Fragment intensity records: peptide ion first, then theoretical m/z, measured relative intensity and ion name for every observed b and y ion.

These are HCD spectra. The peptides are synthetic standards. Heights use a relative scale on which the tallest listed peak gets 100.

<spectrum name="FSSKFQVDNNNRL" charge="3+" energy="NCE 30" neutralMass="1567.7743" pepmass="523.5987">
<mz_values>132.102 235.108 288.203 402.246 422.717 450.235 516.289 560.281 624.328 630.332 667.844 711.360 725.362 745.359 824.430 844.427 972.486 1119.554</mz_values>
<intensity_values>16 23 5 13 4 9 20 9 15 53 62 100 19 68 7 31 17 18</intensity_values>
<annotation>"y1" "b2" "y2" "y3" "y7++" "b4" "y4" "y9++" "y10++" "y5" "y11++" "y12++" "b6" "y6" "b7" "y7" "y8" "y9"</annotation>
</spectrum>

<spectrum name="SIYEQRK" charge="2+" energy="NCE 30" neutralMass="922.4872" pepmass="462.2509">
<mz_values>147.113 201.123 303.214 362.193 364.187 418.735 431.272 560.315 723.378 777.389</mz_values>
<intensity_values>3 19 2 47 2 6 19 25 100 1</intensity_values>
<annotation>"y1" "b2" "y2" "y5++" "b3" "y6++" "y3" "y4" "y5" "b6"</annotation>
</spectrum>

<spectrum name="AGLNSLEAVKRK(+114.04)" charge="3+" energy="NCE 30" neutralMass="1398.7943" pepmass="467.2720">
<mz_values>129.066 242.150 261.156 358.232 417.257 422.754 479.296 522.812 545.352 579.833 636.375 644.420 664.886 715.457 844.500 957.584 1044.616</mz_values>
<intensity_values>8 4 3 5 6 9 16 44 10 100 27 9 52 17 20 5 3</intensity_values>
<annotation>"b2" "b3" "y1" "y5++" "y2" "y6++" "y7++" "y8++" "y3" "y9++" "y10++" "y4" "y11++" "y5" "y6" "y7" "y8"</annotation>
</spectrum>

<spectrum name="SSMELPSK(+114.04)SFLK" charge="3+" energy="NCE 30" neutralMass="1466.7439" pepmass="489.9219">
<mz_values>147.113 175.071 260.197 306.112 407.265 412.237 435.154 460.764 494.297 517.306 548.238 581.827 647.347 661.326 690.863 736.435 823.467 920.520 1033.604 1162.647</mz_values>
<intensity_values>17 26 7 3 4 2 12 100 18 20 5 2 5 5 1 9 22 88 12 6</intensity_values>
<annotation>"y1" "b2" "y2" "b3" "y3" "y6++" "b4" "y7++" "y4" "y8++" "b5" "y9++" "y10++" "b11++" "y11++" "y5" "y6" "y7" "y8" "y9"</annotation>
</spectrum>